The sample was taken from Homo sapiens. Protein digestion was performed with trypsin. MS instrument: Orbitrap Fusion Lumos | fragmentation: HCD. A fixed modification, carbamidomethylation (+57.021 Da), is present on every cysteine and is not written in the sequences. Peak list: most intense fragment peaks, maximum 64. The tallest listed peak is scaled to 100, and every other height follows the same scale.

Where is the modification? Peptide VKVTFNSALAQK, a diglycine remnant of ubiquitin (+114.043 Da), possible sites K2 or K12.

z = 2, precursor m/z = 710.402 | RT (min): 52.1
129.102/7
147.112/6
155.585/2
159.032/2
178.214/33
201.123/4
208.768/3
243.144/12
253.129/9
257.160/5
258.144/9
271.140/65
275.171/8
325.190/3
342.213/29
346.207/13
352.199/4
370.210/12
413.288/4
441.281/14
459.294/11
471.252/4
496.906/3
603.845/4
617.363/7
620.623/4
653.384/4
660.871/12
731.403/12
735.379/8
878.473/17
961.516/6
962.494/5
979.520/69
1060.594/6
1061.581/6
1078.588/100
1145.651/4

The signal assigned to b2 at 342.213, y9 at 979.520 and y10 at 1078.588 is compatible with K2 and not with K12. The modification is placed on K2, which gives VK(+114.04)VTFNSALAQK.

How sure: 0.99
Ion assignments:
147.112 → y1
275.171 → y2
346.207 → y3
459.294 → y4
617.363 → y6
731.403 → y7
878.473 → y8
979.520 → y9
1078.588 → y10
660.871 → y11^2
342.213 → b2
441.281 → b3
961.516 → b8
129.102 → y1-H2O
257.160 → y2-H2O
258.144 → y2-NH3
962.494 → y9-NH3
1060.594 → y10-H2O
325.190 → b2-NH3
413.288 → a3
201.123 → internal VT